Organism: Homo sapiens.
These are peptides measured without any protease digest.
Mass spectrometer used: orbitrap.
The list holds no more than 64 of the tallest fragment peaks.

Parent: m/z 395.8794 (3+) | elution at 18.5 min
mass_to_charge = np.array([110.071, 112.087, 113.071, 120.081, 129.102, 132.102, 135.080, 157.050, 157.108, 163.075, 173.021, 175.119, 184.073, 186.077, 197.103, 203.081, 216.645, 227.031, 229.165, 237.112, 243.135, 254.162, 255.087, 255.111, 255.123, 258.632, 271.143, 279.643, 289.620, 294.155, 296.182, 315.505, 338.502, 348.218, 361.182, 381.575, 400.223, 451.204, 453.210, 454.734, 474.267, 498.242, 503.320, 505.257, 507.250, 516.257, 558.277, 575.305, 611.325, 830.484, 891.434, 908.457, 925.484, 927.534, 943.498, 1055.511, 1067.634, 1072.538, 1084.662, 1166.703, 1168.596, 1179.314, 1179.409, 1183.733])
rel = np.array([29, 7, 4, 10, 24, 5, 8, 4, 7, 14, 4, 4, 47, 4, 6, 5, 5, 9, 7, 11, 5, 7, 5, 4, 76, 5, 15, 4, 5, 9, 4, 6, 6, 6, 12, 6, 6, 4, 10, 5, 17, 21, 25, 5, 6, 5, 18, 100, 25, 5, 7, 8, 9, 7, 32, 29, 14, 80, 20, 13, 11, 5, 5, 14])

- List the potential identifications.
  RRFDHGREL [99%]

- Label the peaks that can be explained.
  {"immonium H": 110.071, "immonium R-NH3": 112.087, "immonium F": 120.081, "y1+": 132.102, "b2++": 157.108, "y2-H2O+": 243.135, "b4-NH3++": 279.643, "b2-NH3+": 296.182, "y3-NH3+": 400.223, "b7-NH3++": 454.734, "y4+": 474.267, "b4-NH3+": 558.277, "b4+": 575.305, "y5+": 611.325, "b7-NH3+": 908.457, "b7+": 925.484}

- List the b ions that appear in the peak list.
  b2, b4 and b7.